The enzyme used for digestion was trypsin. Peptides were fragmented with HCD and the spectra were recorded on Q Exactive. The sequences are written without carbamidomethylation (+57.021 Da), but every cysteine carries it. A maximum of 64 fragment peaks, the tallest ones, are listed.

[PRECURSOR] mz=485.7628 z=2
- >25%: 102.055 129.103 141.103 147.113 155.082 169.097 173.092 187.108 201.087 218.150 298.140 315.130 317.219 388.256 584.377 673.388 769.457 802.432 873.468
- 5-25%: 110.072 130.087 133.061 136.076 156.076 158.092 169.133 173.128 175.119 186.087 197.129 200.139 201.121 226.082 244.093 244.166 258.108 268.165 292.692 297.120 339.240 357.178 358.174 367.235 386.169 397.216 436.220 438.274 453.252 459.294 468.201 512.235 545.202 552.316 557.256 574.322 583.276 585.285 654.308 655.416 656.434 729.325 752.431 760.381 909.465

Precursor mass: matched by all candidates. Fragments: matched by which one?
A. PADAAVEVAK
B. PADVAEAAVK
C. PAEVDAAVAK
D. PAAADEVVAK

Option C, PAEVDAAVAK.

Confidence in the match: high
Peak annotations:
147.113: y1 +K
218.150: y2 +A
317.219: y3 +V
388.256: y4 +A
459.294: y5 +A
574.322: y6 +D
673.388: y7 +V
802.432: y8 +E
873.468: y9 +A
169.097: b2 +PA
298.140: b3 +E
512.235: b5 +VD
583.276: b6 +A
654.308: b7 +A
129.103: y1-H2O
130.087: y1-NH3
200.139: y2-H2O
201.121: y2-NH3
141.103: a2
173.092: int(AE-CO)
201.087: int(AE)
258.108: int(DAA)
357.178: int(VDAA)
102.055: Imm-E